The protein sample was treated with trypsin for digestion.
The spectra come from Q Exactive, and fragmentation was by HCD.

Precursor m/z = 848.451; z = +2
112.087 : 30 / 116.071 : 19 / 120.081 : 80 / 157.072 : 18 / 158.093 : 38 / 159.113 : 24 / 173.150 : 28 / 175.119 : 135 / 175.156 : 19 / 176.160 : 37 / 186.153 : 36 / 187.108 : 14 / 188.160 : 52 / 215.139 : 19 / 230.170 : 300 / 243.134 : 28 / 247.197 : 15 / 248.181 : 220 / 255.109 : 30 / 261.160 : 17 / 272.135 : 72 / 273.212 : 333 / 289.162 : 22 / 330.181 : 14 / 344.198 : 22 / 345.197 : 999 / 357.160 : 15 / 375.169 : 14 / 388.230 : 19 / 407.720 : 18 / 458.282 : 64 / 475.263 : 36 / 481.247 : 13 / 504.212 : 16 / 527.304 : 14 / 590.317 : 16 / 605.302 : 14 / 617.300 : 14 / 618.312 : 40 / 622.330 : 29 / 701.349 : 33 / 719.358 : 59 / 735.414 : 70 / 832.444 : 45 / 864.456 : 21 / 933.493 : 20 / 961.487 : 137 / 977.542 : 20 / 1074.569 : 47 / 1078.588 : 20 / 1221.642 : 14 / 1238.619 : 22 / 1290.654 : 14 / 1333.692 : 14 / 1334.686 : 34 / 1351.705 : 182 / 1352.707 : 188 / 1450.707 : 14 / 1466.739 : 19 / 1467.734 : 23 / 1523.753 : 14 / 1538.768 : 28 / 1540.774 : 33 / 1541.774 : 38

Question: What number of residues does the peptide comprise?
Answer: It contains 12 residues.

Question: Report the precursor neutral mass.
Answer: By the relation M = (m/z − 1.00728) × 2, M is 1694.887 Da.

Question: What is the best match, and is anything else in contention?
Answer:
#1 [TMT6plex]-N[Deamidated]LC[Carbamidomethyl]TLELFSVNR, probability 99%

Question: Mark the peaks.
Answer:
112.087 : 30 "immonium R-NH3" / 116.071 : 19 "?" / 120.081 : 80 "immonium F" / 157.072 : 18 "?" / 158.093 : 38 "y1-NH3" / 159.113 : 24 "int SV-CO" / 173.150 : 28 "?" / 175.119 : 135 "y1" / 175.156 : 19 "?" / 176.160 : 37 "?" / 186.153 : 36 "?" / 187.108 : 14 "int SV" / 188.160 : 52 "?" / 215.139 : 19 "int TL" / 230.170 : 300 "intact tag" / 243.134 : 28 "int LE" / 247.197 : 15 "?" / 248.181 : 220 "?" / 255.109 : 30 "?" / 261.160 : 17 "int LF" / 272.135 : 72 "y2-NH3" / 273.212 : 333 "?" / 289.162 : 22 "y2" / 330.181 : 14 "?" / 344.198 : 22 "?" / 345.197 : 999 "b1" / 357.160 : 15 "int LC[Carbamidomethyl]T-H2O" / 375.169 : 14 "int LC[Carbamidomethyl]T" / 388.230 : 19 "y3" / 407.720 : 18 "?" / 458.282 : 64 "b2" / 475.263 : 36 "y4" / 481.247 : 13 "?" / 504.212 : 16 "int C[Carbamidomethyl]TLE" / 527.304 : 14 "?" / 590.317 : 16 "a3" / 605.302 : 14 "y5-NH3" / 617.300 : 14 "?" / 618.312 : 40 "b3" / 622.330 : 29 "y5" / 701.349 : 33 "b4-H2O" / 719.358 : 59 "b4" / 735.414 : 70 "y6" / 832.444 : 45 "b5" / 864.456 : 21 "y7" / 933.493 : 20 "a6" / 961.487 : 137 "b6" / 977.542 : 20 "y8" / 1074.569 : 47 "b7" / 1078.588 : 20 "y9" / 1221.642 : 14 "b8" / 1238.619 : 22 "y10" / 1290.654 : 14 "b9-H2O" / 1333.692 : 14 "y11-H2O" / 1334.686 : 34 "y11-NH3" / 1351.705 : 182 "y11" / 1352.707 : 188 "y11 iso1" / 1450.707 : 14 "?" / 1466.739 : 19 "?" / 1467.734 : 23 "?" / 1523.753 : 14 "?" / 1538.768 : 28 "?" / 1540.774 : 33 "?" / 1541.774 : 38 "?"

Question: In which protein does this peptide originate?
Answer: Titin (Ttn, A2ASS6), residues 21138 to 21149.

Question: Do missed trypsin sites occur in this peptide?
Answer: No.

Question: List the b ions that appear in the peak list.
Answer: b1, b2, b3, b4, b5, b6, b7 and b8.